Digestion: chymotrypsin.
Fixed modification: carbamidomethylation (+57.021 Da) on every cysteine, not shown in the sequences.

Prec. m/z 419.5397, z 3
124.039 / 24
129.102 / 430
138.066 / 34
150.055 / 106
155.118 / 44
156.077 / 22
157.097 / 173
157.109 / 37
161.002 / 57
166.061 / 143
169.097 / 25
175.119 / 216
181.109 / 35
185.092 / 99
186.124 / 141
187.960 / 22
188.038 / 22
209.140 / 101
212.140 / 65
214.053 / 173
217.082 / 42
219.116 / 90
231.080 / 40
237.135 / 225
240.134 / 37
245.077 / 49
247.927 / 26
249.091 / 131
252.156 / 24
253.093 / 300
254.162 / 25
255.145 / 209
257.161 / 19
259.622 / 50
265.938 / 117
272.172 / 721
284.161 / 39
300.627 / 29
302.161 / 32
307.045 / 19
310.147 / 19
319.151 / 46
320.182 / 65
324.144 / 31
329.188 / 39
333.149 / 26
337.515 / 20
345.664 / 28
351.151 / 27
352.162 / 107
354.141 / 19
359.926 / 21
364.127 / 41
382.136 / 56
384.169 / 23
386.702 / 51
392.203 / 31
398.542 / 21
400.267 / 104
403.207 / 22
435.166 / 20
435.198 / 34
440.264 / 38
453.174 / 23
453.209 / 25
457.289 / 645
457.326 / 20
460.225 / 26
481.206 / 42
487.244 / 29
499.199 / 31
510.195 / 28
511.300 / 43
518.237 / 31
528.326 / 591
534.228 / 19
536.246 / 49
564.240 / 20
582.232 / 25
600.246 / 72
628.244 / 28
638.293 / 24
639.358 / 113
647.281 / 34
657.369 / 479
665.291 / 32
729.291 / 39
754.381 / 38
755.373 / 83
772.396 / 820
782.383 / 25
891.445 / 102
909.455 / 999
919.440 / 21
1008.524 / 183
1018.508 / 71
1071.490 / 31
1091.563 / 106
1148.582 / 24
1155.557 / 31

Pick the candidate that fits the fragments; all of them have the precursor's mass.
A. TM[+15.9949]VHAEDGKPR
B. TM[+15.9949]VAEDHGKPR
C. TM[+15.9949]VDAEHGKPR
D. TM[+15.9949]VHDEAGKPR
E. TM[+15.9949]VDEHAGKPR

Answer: D
The counts of b and y ions that match are 10 for A, 8 for B, 9 for C, 16 for D and 10 for E.

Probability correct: 99%
Identified fragments: y1-H2O = 157.109 | y1 = 175.119 | b2-CH4SO = 185.092 | internal GK = 186.124 | internal VH-CO = 209.140 | internal DE-CO = 217.082 | b2-H2O = 231.080 | internal VH = 237.135 | internal DE = 245.077 | b2 = 249.091 | internal HD = 253.093 | y2-H2O = 254.162 | y2-NH3 = 255.145 | internal AGK = 257.161 | y2 = 272.172 | b3-CH4SO = 284.161 | b5 2+ = 300.627 | y6-H2O 2+ = 320.182 | y6 2+ = 329.188 | internal VHD = 352.162 | internal HDE-H2O = 364.127 | internal HDE = 382.136 | internal M[+15.9949]VH = 384.169 | y7 2+ = 386.702 | y3 = 400.267 | y4-NH3 = 440.264 | internal HDEA = 453.174 | y4 = 457.289 | internal VHDE = 481.206 | internal M[+15.9949]VHD = 499.199 | y5-NH3 = 511.300 | y5 = 528.326 | b5-CH4SO = 536.246 | b5-H2O = 582.232 | b5 = 600.246 | y6-H2O = 639.358 | y6 = 657.369 | b6-CH4SO = 665.291 | b6 = 729.291 | y7-H2O = 754.381 | y7-NH3 = 755.373 | y7 = 772.396 | y8-H2O = 891.445 | y8 = 909.455 | y9 = 1008.524 | y10-CH4SO = 1091.563 | y10 = 1155.557